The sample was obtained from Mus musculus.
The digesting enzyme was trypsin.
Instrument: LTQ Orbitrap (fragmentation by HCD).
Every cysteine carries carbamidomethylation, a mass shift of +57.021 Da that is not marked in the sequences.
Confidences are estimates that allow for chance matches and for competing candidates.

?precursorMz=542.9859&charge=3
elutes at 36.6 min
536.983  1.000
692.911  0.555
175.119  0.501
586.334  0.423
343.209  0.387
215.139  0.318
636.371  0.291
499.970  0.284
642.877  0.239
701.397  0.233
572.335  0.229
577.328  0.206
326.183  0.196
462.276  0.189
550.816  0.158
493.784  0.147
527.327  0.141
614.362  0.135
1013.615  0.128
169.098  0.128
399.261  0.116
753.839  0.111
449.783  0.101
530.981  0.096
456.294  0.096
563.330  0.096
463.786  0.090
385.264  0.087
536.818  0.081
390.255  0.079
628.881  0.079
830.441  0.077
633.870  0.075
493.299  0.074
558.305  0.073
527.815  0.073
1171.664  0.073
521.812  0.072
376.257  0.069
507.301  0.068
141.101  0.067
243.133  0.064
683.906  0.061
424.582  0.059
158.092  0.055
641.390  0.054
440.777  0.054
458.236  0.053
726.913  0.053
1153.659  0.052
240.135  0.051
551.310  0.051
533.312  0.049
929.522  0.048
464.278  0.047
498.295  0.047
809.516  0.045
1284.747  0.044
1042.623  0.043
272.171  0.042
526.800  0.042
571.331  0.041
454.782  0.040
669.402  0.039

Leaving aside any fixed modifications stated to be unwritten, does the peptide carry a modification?
Yes: dimethylation on K4 and dimethylation on K6.

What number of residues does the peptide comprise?
Its length is 14 residues.

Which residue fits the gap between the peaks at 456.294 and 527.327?
Taking the difference yields 71.033, in agreement with alanine (A), residue mass 71.037.

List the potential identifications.
EILK(me2)EK(me2)ESSAIPAR (90%)

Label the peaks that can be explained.
175.12	y1
343.21	y3
456.29	y4
527.33	y5
614.36	y6
701.40	y7
830.44	y8
493.78	y9(2+)
558.31	y10(2+)
636.37	y11(2+)
424.58	y11(3+)
692.91	y12(2+)
462.28	y12(3+)
499.97	y13(3+)
243.13	b2
641.39	b5
399.26	b6(2+)
463.79	b7(2+)
507.30	b8(2+)
550.82	b9(2+)
1171.66	b10
586.33	b10(2+)
1284.75	b11
642.88	b11(2+)
726.91	b13(2+)
158.09	y1-17
326.18	y3-17
683.91	y12-18(2+)
390.26	b6-18(2+)
454.78	b7-18(2+)
498.30	b8-18(2+)
1153.66	b10-18
577.33	b10-18(2+)
633.87	b11-18(2+)
215.14	a2
536.98	prec-18(3+)
141.10	internal PA-28
169.10	internal PA